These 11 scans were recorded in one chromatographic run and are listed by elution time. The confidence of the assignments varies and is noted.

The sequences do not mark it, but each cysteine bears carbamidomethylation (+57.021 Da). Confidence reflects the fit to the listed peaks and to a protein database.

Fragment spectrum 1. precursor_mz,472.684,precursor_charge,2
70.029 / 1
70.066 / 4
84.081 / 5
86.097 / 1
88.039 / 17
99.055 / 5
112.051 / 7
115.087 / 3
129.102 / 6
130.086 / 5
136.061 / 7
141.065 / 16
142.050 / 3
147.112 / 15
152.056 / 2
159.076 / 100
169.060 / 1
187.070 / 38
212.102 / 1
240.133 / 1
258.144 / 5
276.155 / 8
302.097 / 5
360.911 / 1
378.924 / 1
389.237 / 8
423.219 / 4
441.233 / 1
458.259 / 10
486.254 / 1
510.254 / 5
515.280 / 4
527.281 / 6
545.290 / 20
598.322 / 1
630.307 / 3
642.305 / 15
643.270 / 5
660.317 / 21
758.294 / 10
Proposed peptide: DADSS[Phospho]IEK
Confidence: 90%
Runners-up: DADS[Phospho]SIEK (10%)
Localization is not certain.
Interpreted peaks (top candidate): a2 (159.08) | b2 (187.07) | y6-H3PO4 (660.32) | y5-H3PO4 (545.29) | a1 (88.04) | y1 (147.11) | y4-H3PO4 (458.26) | y6 (758.29) | y3 (389.24) | y2 (276.16) | y1-H2O (129.10) | K-NH3 immonium (84.08) | y2-H2O (258.14) | y1-NH3 (130.09) | y5 (643.27) | b3 (302.10) | b2-H2O (169.06) | L/I immonium (86.10)

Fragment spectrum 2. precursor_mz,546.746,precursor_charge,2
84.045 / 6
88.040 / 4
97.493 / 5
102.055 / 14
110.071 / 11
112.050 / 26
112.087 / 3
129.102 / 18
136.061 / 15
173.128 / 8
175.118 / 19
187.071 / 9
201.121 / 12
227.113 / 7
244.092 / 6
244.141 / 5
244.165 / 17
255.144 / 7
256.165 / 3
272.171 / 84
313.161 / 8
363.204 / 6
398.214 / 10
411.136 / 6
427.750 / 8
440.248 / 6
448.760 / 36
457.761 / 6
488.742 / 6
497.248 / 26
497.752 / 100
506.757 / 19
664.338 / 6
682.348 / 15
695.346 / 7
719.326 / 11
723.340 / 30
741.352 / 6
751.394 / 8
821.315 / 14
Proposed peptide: SRS[Phospho]PSPEPR
Confidence: 99%
Runners-up: none
Interpreted peaks: p-H3PO4++ (497.75) | y2 (272.17) | b7-H3PO4 (723.34) | b5-H3PO4 (497.25) | y1 (175.12) | y6 (682.35) | E immonium (102.06) | b7 (821.32) | b3-H3PO4 (313.16) | b2-NH3 (227.11) | y2-NH3 (255.14) | E-H2O immonium (84.05) | y6-H2O (664.34) | b3 (411.14) | b2 (244.14) | R-NH3 immonium (112.09)

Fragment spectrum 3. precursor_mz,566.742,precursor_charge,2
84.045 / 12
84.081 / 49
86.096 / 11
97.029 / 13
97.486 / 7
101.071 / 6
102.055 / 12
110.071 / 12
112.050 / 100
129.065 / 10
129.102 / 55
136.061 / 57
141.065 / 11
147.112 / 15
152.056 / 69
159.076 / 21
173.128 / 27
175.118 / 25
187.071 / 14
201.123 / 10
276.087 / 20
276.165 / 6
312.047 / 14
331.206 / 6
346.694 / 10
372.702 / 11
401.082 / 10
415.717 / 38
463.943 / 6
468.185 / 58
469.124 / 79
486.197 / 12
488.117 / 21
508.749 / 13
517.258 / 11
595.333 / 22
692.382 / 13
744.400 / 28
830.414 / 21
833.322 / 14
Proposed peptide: GESS[Phospho]PPHSVR
Confidence: 70%
Runners-up: GES[Phospho]SPPHSVR (20%)
Localization is not certain.
Interpreted peaks (top candidate): y1 (175.12) | y5 (595.33) | a2 (159.08) | b2 (187.07) | y6 (692.38) | H immonium (110.07) | E immonium (102.06) | E-H2O immonium (84.05) | y6++ (346.69)

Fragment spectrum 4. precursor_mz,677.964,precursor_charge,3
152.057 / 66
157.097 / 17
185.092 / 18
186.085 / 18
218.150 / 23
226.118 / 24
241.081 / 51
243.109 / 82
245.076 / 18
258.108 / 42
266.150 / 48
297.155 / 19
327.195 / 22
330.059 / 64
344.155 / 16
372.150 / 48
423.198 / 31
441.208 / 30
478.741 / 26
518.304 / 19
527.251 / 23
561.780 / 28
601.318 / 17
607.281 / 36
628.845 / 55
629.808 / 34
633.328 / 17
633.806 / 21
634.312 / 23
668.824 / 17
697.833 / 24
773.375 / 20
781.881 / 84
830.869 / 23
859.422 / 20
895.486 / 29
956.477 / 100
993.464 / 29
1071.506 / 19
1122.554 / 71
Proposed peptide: GGQEPAGAGSPS[Phospho]PPEDRNTK
Confidence: 90%
Runners-up: none
Interpreted peaks: y8 (956.48) | y16-H3PO4++ (781.88) | b3 (243.11) | y10-H3PO4 (1122.55) | b4 (372.15) | int QE (258.11) | int PAGAGS (441.21) | y10-H3PO4++ (561.78) | y8++ (478.74) | y14-H3PO4++ (697.83) | int PAG (226.12) | y12-H3PO4++ isotope (634.31) | y16++ (830.87) | y12-H3PO4++ (633.81) | y7 (859.42) | int PAGA (297.16) | y4 (518.30) | int SP (185.09) | int ED (245.08) | int GQ (186.09) | int SP-CO (157.10) | y5 (633.33) | a4 (344.16)

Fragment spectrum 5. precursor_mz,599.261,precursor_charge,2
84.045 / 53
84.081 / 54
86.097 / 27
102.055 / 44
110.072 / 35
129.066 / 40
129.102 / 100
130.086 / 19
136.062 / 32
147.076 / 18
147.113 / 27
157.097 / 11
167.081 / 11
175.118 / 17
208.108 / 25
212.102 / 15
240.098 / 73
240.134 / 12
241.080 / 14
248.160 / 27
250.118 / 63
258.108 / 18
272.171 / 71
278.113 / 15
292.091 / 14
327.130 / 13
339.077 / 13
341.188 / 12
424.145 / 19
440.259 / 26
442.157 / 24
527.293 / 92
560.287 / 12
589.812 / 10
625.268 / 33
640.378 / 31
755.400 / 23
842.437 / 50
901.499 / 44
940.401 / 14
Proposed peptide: EQSDISVS[Phospho]PR
Confidence: 99%
Runners-up: none
Interpreted peaks: y5-H3PO4 (527.29) | b2-H2O (240.10) | y2 (272.17) | E-H2O immonium (84.05) | y8-H3PO4 (842.44) | a1 (102.06) | y5 (625.27) | y6-H3PO4 (640.38) | L/I immonium (86.10) | y4-H3PO4 (440.26) | b4-H2O (442.16) | y7-H3PO4 (755.40) | b2 (258.11) | y1 (175.12) | b2-NH3 (241.08) | b3-H2O (327.13) | y3-H3PO4 (341.19)

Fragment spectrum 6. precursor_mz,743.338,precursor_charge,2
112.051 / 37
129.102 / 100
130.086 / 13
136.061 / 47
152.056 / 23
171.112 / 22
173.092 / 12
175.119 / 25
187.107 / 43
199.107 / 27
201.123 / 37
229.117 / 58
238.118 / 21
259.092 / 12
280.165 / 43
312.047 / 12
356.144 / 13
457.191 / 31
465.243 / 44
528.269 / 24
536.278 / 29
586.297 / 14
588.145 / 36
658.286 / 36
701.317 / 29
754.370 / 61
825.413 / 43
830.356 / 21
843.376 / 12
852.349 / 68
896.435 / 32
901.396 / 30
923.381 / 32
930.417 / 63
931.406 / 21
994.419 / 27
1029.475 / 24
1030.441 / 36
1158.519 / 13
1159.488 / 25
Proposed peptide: TPEEVSTPPEEDR
Confidence: 99%
Runners-up: none
Interpreted peaks: y8 (930.42) | b4 (457.19) | b2 (199.11) | y1 (175.12) | y9 (1029.48) | a2 (171.11) | y10 (1158.52) | y7 (843.38)

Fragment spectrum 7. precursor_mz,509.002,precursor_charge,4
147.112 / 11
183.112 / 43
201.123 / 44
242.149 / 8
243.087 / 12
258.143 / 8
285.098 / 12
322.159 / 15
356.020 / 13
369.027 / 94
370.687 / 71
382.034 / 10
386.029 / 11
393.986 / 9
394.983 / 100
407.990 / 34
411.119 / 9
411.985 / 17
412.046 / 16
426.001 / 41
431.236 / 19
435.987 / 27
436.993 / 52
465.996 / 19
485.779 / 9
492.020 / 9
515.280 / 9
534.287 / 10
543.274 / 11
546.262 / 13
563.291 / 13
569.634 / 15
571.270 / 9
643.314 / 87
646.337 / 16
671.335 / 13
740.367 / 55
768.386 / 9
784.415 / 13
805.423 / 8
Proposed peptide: EVPSKEEPS[Phospho]PVKAEVAEK
Confidence: 45%
Runners-up: EVPS[Phospho]KEEPSPVKAEVAEK (15%)
Localization is not certain.
Interpreted peaks (top candidate): a2 (201.12) | y6 (646.34) | y1 (147.11) | y9++ (485.78) | y15-H3PO4++ (805.42) | y2-H2O (258.14)

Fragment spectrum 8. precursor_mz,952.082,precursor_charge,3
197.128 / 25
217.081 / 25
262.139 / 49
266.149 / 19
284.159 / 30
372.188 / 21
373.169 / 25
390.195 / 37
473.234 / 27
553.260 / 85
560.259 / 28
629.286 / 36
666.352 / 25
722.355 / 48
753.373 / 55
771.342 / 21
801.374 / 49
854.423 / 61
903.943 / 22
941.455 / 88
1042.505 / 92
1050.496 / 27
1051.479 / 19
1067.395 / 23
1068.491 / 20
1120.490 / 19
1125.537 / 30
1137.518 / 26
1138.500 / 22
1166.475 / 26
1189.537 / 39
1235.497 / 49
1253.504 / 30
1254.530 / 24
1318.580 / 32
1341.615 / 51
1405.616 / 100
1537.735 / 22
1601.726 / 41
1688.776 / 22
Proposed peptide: SEKQSS[Phospho]PDQVSPVSEM[Oxidation]TSTSLYQDK
Confidence: 90%
Runners-up: SEKQS[Phospho]SPDQVSPVSEM[Oxidation]TSTSLYQDK (5%)
Localization is not certain.
Interpreted peaks (top candidate): y12 (1405.62) | y9 (1042.51) | y8 (941.46) | y4 (553.26) | y7 (854.42) | y6 (753.37) | y12-CH4SO (1341.62) | b11-H2O (1235.50) | y2 (262.14) | y14++ (801.37) | y14 (1601.73) | y10 (1189.54) | y3 (390.20) | b6-H3PO4 (629.29) | y11 (1318.58) | int VSP (284.16) | b11 (1253.50) | y10-CH4SO (1125.54) | b5 (560.26) | b4 (473.23) | b10 (1166.48) | y3-NH3 (373.17) | b2 (217.08) | y5 (666.35) | int PV (197.13) | b9 (1067.40) | y14-CH4SO (1537.74) | y15 (1688.78) | y3-H2O (372.19) | b10-H3PO4 (1068.49) | int VSP-H2O (266.15)

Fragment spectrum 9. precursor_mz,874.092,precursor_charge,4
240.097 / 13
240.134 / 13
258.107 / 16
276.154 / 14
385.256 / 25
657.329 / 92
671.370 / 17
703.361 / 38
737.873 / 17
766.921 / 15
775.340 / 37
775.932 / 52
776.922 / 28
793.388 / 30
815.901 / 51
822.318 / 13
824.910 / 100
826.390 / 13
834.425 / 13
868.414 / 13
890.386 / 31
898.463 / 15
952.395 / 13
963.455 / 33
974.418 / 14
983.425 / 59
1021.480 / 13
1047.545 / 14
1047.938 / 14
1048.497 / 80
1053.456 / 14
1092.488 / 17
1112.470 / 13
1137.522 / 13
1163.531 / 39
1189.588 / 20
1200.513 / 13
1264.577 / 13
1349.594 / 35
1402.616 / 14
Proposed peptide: EGSS[Phospho]EKEEGEQEEGETEAEGEAEETEAKEEK
Confidence: 45%
Runners-up: EGS[Phospho]SEKEEGEQEEGETEAEGEAEETEAKEEK (40%)
Localization is not certain.
Interpreted peaks (top candidate): y18++ (983.43) | y10 (1163.53) | y14++ (775.34) | y12 (1349.59) | y8 (963.46) | y16++ (890.39) | y9 (1092.49) | int AEG (258.11) | y18-H2O++ (974.42) | y19++ (1047.94) | y2 (276.15) | y20++ (1112.47) | int AEG-H2O (240.10) | y7 (834.43)

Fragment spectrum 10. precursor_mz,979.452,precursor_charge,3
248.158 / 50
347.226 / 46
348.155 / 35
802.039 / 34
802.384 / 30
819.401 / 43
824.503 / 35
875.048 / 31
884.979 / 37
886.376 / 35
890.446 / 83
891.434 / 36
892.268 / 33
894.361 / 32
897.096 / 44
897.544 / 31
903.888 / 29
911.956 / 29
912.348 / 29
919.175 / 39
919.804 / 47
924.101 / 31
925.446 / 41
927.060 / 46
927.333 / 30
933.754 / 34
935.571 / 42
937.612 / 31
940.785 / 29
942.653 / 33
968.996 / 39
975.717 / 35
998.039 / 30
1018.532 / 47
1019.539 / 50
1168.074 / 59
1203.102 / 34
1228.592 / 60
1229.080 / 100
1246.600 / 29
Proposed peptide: SLM[Oxidation]SS[Phospho]PEDLTKDFEELKAEEVDVTK
Confidence: 70%
Runners-up: SLM[Oxidation]S[Phospho]SPEDLTKDFEELKAEEVDVTK (15%)
Localization is not certain.
Interpreted peaks (top candidate): y8 (890.45) | y20++ (1168.07) | y2 (248.16) | y9 isotope (1019.54) | y9 (1018.53) | y3 (347.23) | y7 (819.40) | b3 (348.16)

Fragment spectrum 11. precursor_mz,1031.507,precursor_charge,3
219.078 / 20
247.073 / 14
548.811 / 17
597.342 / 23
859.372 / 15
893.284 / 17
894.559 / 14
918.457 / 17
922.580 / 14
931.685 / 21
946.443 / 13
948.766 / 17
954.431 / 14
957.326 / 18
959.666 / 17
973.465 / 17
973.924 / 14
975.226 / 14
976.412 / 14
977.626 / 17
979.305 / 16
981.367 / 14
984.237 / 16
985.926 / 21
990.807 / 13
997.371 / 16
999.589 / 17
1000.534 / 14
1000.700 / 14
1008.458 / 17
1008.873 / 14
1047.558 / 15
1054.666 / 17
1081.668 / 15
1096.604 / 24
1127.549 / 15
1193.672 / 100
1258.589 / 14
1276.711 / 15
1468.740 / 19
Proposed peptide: DMSPLSETEMALGKDLT[Phospho]PPPETEVALIK
Confidence: 25%
Runners-up: DMS[Phospho]PLSETEMALGKDLTPPPETEVALIK (25%); DMSPLS[Phospho]ETEMALGKDLTPPPETEVALIK (5%)
Localization is not certain.
Interpreted peaks (top candidate): y11 (1193.67) | y10 (1096.60) | y11++ (597.34) | a2 (219.08) | y10++ (548.81) | y9 (999.59) | y12-H3PO4 (1276.71) | b2 (247.07)

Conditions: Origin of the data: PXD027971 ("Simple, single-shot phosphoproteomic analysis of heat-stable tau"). Species listed for the study: Macaca mulatta and Rattus norvegicus. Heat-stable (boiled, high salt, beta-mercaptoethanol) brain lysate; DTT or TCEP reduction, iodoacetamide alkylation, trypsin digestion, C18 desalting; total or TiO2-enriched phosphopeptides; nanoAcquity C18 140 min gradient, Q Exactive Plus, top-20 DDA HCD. Conditions of this sample: material: dorsolateral prefrontal cortex; time: 19.5 years of age; age group: aged, low tau phosphorylation; extract: heat-stable fraction, TiO2 phosphopeptide enrichment. Proteins were cut into peptides with trypsin.